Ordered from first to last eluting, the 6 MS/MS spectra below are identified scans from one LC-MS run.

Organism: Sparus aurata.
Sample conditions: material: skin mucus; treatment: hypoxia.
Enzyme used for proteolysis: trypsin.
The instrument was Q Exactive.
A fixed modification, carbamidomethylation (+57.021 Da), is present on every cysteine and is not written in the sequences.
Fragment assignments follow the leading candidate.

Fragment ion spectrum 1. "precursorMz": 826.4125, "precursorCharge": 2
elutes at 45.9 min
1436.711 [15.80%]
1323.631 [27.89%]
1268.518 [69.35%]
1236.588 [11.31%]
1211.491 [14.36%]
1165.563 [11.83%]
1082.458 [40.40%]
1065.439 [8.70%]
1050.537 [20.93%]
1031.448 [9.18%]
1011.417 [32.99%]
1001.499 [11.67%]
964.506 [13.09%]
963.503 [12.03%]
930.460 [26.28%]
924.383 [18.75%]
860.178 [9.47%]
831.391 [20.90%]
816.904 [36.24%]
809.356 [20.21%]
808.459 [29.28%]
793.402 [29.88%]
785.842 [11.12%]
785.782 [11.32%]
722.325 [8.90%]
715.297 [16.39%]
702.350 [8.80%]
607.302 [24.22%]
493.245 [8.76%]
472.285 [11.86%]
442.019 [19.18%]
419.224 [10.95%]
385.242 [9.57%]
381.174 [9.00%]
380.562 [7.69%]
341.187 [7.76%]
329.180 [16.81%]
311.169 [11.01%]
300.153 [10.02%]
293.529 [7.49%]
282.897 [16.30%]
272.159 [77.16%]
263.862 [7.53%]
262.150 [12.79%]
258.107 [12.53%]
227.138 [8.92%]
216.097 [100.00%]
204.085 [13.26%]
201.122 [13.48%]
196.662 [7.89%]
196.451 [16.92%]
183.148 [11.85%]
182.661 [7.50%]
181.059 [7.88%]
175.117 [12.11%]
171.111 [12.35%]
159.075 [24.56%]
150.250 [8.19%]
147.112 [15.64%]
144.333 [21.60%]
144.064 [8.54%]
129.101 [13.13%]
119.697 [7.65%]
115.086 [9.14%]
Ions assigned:
* 147.112 = y1+
* 419.224 = y4+
* 607.302 = y6+
* 793.402 = y8+
* 963.503 = y10+
* 1050.537 = y11+
* 1165.563 = y12+
* 1323.631 = y14+
* 1436.711 = y15+
* 216.097 = b2+
* 329.180 = b3+
* 129.101 = y1-H2O+
* 311.169 = b3-H2O+
* 272.159 = ISA internal
* 964.506 = y10+ isotope
Rank 1: SQISADSGLSVTSGSQK
Probability: 0.99
Modified residues: none | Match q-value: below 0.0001 | Order not shown by the fragments: S1-Q2, S4-A5, G8-L9, S10-V11, T12-S13, G14-Q16

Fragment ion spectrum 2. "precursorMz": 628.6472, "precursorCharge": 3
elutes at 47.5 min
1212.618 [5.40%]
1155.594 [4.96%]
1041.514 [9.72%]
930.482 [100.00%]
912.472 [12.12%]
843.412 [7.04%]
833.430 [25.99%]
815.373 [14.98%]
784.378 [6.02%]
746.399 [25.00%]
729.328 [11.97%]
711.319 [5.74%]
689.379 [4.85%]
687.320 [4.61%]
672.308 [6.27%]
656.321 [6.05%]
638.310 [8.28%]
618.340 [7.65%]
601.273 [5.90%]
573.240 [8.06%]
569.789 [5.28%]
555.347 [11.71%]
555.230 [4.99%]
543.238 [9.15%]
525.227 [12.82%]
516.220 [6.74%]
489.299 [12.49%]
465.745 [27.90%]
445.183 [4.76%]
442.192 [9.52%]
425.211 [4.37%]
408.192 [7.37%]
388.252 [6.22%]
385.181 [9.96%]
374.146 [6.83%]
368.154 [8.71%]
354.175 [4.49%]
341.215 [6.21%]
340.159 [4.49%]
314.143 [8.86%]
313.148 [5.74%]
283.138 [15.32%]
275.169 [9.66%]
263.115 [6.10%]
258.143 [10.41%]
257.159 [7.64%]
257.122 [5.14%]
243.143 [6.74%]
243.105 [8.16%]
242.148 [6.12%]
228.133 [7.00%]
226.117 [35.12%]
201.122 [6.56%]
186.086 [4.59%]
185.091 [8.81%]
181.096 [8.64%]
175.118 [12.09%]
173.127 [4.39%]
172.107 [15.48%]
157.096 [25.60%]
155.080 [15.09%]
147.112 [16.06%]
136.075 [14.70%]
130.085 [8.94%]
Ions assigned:
* 147.112 = y1+
* 275.169 = y2+
* 388.252 = y3+
* 489.299 = y4+
* 618.340 = y5+
* 689.379 = y6+
* 746.399 = y7+
* 833.430 = y8+
* 930.482 = y9+
* 465.745 = y9++
* 1155.594 = y11+
* 1212.618 = y12+
* 157.096 = b2+
* 601.273 = b7+
* 672.308 = b8+
* 729.328 = b9+
* 130.085 = y1-NH3+
* 257.159 = y2-H2O+
* 258.143 = y2-NH3+
* 912.472 = y9-H2O+
* 1041.514 = y10-NH3+
* 569.789 = y11-NH3++
* 711.319 = b9-H2O+
* 155.080 = GP internal
* 185.091 = PS internal
* 186.086 = GQ internal
* 226.117 = PQ internal
* 242.148 = IQ internal
* 243.105 = GGQ internal
* 257.122 = GQA internal
* 283.138 = GPQ internal
* 313.148 = QPS internal
* 314.143 = GGQA internal
* 354.175 = AGPQ internal
* 374.146 = MGGQ internal
* 442.192 = PSGAE internal
* 543.238 = PSGAET internal
Rank 1: GVMGGQAAGPQPSGAETIQK
Probability: 0.99
Modified residues: none | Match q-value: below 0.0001 | Order not shown by the fragments: G1-V2, M3-A7, P10-Q11

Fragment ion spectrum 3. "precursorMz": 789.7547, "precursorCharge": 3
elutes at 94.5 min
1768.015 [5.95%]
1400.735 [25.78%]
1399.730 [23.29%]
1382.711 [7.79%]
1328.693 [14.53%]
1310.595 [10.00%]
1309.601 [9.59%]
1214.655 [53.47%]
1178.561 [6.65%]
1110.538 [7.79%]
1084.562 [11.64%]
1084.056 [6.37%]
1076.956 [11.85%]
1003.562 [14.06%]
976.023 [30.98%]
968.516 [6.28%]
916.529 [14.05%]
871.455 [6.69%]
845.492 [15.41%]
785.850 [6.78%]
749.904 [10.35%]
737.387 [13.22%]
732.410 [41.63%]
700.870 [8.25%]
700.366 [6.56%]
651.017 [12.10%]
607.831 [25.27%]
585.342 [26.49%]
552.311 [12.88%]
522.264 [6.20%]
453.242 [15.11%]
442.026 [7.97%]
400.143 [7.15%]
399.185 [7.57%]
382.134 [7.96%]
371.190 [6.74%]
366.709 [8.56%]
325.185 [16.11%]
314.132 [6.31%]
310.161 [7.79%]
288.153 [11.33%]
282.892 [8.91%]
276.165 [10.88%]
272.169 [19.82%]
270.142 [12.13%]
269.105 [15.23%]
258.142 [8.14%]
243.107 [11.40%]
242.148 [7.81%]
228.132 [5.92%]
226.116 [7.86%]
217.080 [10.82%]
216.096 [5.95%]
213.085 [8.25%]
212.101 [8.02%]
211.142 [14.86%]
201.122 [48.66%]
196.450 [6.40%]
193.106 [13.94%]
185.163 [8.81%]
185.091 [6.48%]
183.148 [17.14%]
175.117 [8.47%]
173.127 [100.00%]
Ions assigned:
* 175.117 = y1+
* 272.169 = y2+
* 585.342 = y6+
* 732.410 = y7+
* 366.709 = y7++
* 845.492 = y8+
* 916.529 = y9+
* 1003.562 = y10+
* 1214.655 = y12+
* 607.831 = y12++
* 1328.693 = y13+
* 1399.730 = y14+
* 700.366 = y14++
* 749.904 = y15++
* 976.023 = y19++
* 1084.056 = y21++
* 201.122 = b2+
* 288.153 = b3+
* 1382.711 = y14-NH3+
* 270.142 = b3-H2O+
* 399.185 = b4-H2O+
* 173.127 = a2+
* 183.148 = PL-CO internal
* 211.142 = PL internal
* 212.101 = NP internal
* 217.080 = SE internal
* 228.132 = LN internal
* 243.107 = NQ internal
* 314.132 = SEP internal
* 325.185 = PLN internal
* 453.242 = PLNQ internal
* 552.311 = PLNQV internal
* 700.870 = y14++ isotope
* 1084.562 = y21++ isotope
* 1400.735 = y14+ isotope
Rank 1: TVSEPLNQVANPNSAIFGGAKPR
Probability: 0.99
Modified residues: none | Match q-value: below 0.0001 | Order not shown by the fragments: T1-V2, P5-Q8, P12-N13, G18-K21

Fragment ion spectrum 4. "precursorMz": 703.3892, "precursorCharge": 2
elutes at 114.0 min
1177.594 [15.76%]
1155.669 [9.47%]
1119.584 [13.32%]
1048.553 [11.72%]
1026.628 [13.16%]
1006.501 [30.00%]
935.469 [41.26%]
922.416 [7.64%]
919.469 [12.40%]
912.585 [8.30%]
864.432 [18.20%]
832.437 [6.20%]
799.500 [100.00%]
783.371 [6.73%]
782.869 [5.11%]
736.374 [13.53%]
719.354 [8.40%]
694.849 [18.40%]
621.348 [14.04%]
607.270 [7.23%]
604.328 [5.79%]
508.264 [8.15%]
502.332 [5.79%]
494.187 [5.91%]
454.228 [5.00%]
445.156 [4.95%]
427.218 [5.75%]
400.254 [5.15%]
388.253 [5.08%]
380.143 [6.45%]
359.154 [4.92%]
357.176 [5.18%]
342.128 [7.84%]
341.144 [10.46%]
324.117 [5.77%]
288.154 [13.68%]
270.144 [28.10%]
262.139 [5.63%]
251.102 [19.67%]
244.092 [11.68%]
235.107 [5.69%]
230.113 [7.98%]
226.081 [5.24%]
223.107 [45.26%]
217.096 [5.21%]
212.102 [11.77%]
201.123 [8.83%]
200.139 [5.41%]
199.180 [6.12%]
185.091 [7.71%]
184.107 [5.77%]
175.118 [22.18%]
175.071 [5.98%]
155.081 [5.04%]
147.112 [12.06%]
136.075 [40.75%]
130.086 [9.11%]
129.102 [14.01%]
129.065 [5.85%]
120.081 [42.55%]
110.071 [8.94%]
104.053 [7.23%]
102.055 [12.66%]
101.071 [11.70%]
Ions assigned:
* 175.118 = y1+
* 502.332 = y4+
* 799.500 = y7+
* 400.254 = y7++
* 912.585 = y8+
* 1026.628 = y9+
* 1155.669 = y10+
* 251.102 = b2+
* 380.143 = b3+
* 494.187 = b4+
* 607.270 = b5+
* 223.107 = a2+
* 357.176 = ENL internal
* 454.228 = ENLP internal
* 102.055 = imm. E
* 136.075 = imm. Y
Rank 1: SYENLPTVLLTR
Probability: 0.99
Modified residues: none | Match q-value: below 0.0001 | Order not shown by the fragments: S1-Y2, P6-V8, L9-T11
Likely also present: SSILSSLDSELQK, 2+, precursor 703.87. Ions: y1+ 147.112, b2+ 175.071, b3+ 288.154, y3+ 388.253, y5+ 604.328, y6+ 719.354, y7+ 832.437, y8+ 919.469, y9+ 1006.501, y10+ 1119.584

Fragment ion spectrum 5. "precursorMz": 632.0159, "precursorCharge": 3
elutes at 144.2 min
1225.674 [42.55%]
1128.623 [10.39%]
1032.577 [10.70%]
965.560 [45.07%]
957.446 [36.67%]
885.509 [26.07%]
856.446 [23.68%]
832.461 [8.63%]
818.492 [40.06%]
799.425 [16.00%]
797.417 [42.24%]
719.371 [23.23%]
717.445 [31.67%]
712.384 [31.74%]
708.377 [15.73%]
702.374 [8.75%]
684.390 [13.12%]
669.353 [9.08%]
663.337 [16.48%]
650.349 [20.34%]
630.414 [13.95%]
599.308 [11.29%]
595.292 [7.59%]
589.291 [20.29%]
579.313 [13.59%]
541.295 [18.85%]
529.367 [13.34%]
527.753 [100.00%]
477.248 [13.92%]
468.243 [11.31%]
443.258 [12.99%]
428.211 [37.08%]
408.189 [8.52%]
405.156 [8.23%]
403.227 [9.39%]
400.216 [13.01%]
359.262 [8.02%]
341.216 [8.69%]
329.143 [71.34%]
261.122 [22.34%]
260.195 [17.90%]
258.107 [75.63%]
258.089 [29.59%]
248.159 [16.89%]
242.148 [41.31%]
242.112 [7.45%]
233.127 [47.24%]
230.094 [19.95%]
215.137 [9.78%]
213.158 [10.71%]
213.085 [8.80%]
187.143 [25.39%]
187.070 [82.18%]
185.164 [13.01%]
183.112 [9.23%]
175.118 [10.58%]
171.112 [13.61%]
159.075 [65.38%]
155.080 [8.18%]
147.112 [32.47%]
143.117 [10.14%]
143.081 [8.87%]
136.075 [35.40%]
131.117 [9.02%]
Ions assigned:
* 147.112 = y1+
* 260.195 = y2+
* 359.262 = y3+
* 529.367 = y5+
* 630.414 = y6+
* 717.445 = y7+
* 818.492 = y8+
* 965.560 = y9+
* 1128.623 = y10+
* 1225.674 = y11+
* 187.070 = b2+
* 258.107 = b3+
* 329.143 = b4+
* 428.211 = b5+
* 541.295 = b6+
* 669.353 = b7+
* 159.075 = a2+
* 400.216 = a5+
* 143.081 = AA internal
* 143.117 = AV-CO internal
* 171.112 = AV internal
* 185.164 = VL-CO internal
* 213.158 = VL internal
* 233.127 = PY-CO internal
* 242.148 = LQ internal
* 261.122 = PY internal
* 341.216 = VLQ internal
* 408.189 = PYF internal
* 136.075 = imm. Y
Rank 1: DAAAVLQPYFTSTGLVIK
Probability: 0.99
Modified residues: none | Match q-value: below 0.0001 | Order not shown by the fragments: D1-A2, G14-L15

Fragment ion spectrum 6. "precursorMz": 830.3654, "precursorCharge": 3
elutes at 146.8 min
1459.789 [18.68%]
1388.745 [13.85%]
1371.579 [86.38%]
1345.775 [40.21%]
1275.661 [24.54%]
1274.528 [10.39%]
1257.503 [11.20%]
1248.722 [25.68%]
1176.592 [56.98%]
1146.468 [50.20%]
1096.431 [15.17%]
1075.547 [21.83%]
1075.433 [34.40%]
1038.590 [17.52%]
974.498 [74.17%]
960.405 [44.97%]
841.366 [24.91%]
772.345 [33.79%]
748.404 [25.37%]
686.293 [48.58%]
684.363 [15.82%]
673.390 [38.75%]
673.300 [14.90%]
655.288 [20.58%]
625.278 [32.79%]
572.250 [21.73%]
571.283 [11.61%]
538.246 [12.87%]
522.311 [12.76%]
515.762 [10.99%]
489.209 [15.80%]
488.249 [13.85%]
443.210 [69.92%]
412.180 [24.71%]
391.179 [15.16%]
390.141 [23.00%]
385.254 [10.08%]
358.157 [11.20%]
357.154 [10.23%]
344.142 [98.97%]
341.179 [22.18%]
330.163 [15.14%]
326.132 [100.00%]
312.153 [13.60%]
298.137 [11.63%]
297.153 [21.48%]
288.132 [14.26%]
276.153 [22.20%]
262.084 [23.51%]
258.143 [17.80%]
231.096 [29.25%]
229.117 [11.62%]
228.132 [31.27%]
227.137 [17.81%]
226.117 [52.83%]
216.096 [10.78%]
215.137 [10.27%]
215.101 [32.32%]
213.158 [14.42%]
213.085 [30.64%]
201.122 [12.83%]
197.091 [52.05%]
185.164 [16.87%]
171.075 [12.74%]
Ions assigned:
* 276.153 = y2+
* 391.179 = y3+
* 538.246 = y4+
* 625.278 = y5+
* 772.345 = y6+
* 960.405 = y8+
* 1075.433 = y9+
* 1146.468 = y10+
* 1274.528 = y11+
* 1371.579 = y12+
* 686.293 = y12++
* 215.101 = b2+
* 344.142 = b3+
* 443.210 = b4+
* 572.250 = b5+
* 673.300 = b6+
* 258.143 = y2-H2O+
* 1257.503 = y11-NH3+
* 197.091 = b2-H2O+
* 326.132 = b3-H2O+
* 655.288 = b6-H2O+
* 841.366 = b7-H2O+
* 201.122 = EV-CO internal
* 213.085 = TE-H2O internal
* 226.117 = PQ internal
* 229.117 = EV internal
* 231.096 = TE internal
* 288.132 = TW internal
* 297.153 = APQ internal
* 312.153 = TEV-H2O internal
* 330.163 = TEV internal
* 358.157 = EVE internal
* 412.180 = PQAD internal
Rank 1: (+42.01)-ATEVETWSTAPQADGMFSFDEK
Probability: 0.99
Modified residues: acetylation on the N-terminus | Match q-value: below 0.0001 | Order not shown by the fragments: A1-T2, W7-A10, G15-M16, E21-K22
Likely also present: TCQVIESLVALVTTPEPEHPLR, 3+, precursor 830.44. Ions: b2+ 262.084, y3+ 385.254, b3+ 390.141, b4+ 489.209, y4+ 522.311, y6+ 748.404, y8+ 974.498, y9+ 1075.547, y10+ 1176.592, y11+ 1275.661, y12+ 1388.745, y13+ 1459.789